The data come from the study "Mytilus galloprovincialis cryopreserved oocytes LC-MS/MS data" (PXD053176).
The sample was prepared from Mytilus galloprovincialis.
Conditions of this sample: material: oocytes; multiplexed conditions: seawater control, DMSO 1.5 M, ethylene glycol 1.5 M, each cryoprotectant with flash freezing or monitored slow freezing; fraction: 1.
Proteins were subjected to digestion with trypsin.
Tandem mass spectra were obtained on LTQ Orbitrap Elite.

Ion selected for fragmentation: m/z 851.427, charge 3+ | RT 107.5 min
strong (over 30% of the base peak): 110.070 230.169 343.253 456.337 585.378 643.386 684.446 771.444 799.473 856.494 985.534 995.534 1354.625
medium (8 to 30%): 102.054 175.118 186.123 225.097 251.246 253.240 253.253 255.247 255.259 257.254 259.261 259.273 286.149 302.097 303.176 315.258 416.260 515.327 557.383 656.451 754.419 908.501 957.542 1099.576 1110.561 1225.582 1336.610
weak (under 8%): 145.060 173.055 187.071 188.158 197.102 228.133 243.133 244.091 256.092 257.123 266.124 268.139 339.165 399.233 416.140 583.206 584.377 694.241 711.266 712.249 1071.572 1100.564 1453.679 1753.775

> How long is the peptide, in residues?
20 residues in total.

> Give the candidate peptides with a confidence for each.
[TMT6plex]-IIEVN[Deamidated]GENVEDDSHQQVIQR
Reliability: 99%

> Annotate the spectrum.
y1: 175.12
y2: 303.18
y3: 416.26
y4: 515.33
y5: 643.39
y6: 771.44
y7: 908.50
y8: 995.53
y9: 1110.56
y10: 1225.58
y11: 1354.63
b1: 343.25
b2: 456.34
b3: 585.38
b4: 684.45
b5: 799.47
b6: 856.49
b7: 985.53
b8: 1099.58
y2-NH3: 286.15
y3-NH3: 399.23
y6-NH3: 754.42
y11-H2O: 1336.61
a1: 315.26
a3: 557.38
a4: 656.45
a7: 957.54
N[Deamidated]G-CO internal: 145.06
N[Deamidated]G internal: 173.06
GE internal: 187.07
SH-CO internal: 197.10
SH internal: 225.10
QV internal: 228.13
IE internal: 243.13
EN internal: 244.09
QQ internal: 257.12
HQ internal: 266.12
N[Deamidated]GE internal: 302.10
N[Deamidated]GEN internal: 416.14
imm(E): 102.05
imm(H): 110.07
intact tag: 230.17